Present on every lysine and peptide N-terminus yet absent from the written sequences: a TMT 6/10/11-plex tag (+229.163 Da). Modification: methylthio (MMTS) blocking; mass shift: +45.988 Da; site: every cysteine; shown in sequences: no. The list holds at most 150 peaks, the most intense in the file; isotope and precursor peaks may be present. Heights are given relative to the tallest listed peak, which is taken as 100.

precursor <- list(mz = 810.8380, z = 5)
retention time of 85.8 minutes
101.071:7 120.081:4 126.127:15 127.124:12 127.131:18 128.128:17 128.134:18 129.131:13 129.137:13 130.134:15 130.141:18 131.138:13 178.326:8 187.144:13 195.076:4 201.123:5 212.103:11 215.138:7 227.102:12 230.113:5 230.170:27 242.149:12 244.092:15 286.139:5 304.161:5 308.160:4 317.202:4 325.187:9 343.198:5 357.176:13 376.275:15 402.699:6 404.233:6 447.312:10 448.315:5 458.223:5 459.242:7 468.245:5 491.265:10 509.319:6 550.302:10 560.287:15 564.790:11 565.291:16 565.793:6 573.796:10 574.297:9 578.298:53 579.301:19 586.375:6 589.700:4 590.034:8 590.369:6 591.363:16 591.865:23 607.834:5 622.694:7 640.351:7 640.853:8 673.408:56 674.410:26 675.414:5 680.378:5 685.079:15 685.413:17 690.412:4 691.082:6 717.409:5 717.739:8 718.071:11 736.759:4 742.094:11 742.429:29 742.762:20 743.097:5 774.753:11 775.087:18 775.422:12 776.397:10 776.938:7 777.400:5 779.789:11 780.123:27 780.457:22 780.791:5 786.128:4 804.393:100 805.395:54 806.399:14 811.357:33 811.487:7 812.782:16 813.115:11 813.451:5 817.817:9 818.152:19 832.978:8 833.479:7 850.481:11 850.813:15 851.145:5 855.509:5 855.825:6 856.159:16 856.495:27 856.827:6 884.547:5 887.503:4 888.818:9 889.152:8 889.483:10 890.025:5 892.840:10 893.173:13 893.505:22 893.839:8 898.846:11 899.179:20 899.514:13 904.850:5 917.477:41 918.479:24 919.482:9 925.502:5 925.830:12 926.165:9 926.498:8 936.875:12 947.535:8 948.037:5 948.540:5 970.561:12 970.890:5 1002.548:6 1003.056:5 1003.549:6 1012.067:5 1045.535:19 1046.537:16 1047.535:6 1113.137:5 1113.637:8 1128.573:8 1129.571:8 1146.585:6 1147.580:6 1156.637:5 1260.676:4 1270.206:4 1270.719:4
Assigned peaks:
y(1) +K: 376.275
y(2) +A: 447.312
y(4) +PE: 673.408
y(9) 2+: 640.351
y(15) 3+: 717.409
y(17) 3+ +GD: 774.753
y(23) 3+: 1002.548
b(1) +S: 317.202
b(2) +S: 404.233
b(3) +S: 491.265
b(4) +S: 578.298
b(6) +PE: 804.393
b(7) +L: 917.477
b(8) +Q: 1045.535
b(9) +T: 1146.585
y(5)-H3PO4: 742.429
y(6)-H3PO4: 855.509
y(6)-H2O 2+: 468.245
y(9)-H3PO4 2+: 591.363
b(4)-H2O: 560.287
b(9)-H2O: 1128.573
a(4): 550.302
a(6): 776.397
a(7): 889.483
internal LGD: 286.139
internal LQT-H2O: 325.187
internal LQT: 343.198
internal LQD: 357.176
internal TLQD: 458.223
internal DKI: 586.375
imm. Q: 101.071
cleaved tag: 230.170
tag reporter: 126.127
tag reporter: 127.124
tag reporter: 127.131
tag reporter: 128.128
tag reporter: 128.134
tag reporter: 129.131
tag reporter: 129.137
tag reporter: 130.134
tag reporter: 130.141
tag reporter: 131.138
y(2) iso1: 448.315
b(4) iso1: 579.301
y(9)-H3PO4 2+ iso1: 591.865
y(9) 2+ iso1: 640.853
y(4) iso1: 674.410
y(4) iso2: 675.414
y(15) 3+ iso1: 717.739
y(15) 3+ iso2: 718.071
y(17) 3+ iso1: 775.087
y(17) 3+ iso2: 775.422
a(6) iso1: 777.400
b(6) iso1: 805.395
b(6) iso2: 806.399
b(7) iso1: 918.479
b(7) iso2: 919.482
b(8) iso1: 1046.537
b(8) iso2: 1047.535
b(9)-H2O iso1: 1129.571
b(9) iso1: 1147.580
ID: SSSSPELQTLQDILGDLGDKIDIGRLS(ph)PEAK
P(correct): 0.99
Chemical formula: C164[13C]12H297N41[15N]3O61P
Error: -0.1 ppm
Intensity explained: 54%
Bond coverage: 14 of 30
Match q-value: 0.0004
Protein: Tuberin (Tsc2, Q61037)
Residues: 1386-1416
Order taken from the database: P5-E6, L10-L14, G15-D16, L17-D22, I23-S27, P28-E29

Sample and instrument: Sample species: Mus musculus. Sample details: strain: C57BL/6J; material: quadriceps muscle; extract: TiO2 phosphopeptide enrichment (acetyl-lysine flow-through); sex: female; mixed groups: young, aged, aged + Corylin, pooled reference. Protein digestion was performed with trypsin. For these measurements the instrument was Orbitrap Fusion Lumos.